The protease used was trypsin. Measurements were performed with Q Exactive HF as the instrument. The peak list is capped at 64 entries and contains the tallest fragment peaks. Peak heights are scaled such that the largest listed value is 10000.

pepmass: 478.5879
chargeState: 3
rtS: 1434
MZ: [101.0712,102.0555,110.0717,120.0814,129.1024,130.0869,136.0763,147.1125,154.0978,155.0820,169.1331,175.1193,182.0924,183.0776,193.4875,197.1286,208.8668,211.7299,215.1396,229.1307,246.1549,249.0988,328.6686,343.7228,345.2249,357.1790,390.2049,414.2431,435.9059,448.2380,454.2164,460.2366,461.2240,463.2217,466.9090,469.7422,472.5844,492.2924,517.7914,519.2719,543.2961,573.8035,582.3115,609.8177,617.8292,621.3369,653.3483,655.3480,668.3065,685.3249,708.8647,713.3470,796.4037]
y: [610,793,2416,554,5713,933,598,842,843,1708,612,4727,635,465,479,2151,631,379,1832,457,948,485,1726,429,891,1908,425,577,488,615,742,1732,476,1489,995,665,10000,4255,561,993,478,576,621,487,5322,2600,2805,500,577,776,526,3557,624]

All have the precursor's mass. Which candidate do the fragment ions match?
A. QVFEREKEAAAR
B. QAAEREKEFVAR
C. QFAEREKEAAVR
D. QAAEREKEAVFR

Answer: B
Looking at matched b and y ions, we get 3 for A, 10 for B, 3 for C and 8 for D.

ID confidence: 99%
Explained peaks:
mz,ion
175.1193,y1
246.1549,y2
345.2249,y3
492.2924,y4
621.3369,y5
517.7914,y8++
582.3115,y9++
617.8292,y10++
653.3483,y11++
685.3249,b6
229.1307,y2-NH3
573.8035,y9-NH3++
182.0924,b2-H2O
183.0776,b2-NH3
668.3065,b6-NH3
463.2217,b8-NH3++
101.0712,a1
472.5844,precursor-H2O+++
414.2431,internal REK
102.0555,immonium E
120.0814,immonium F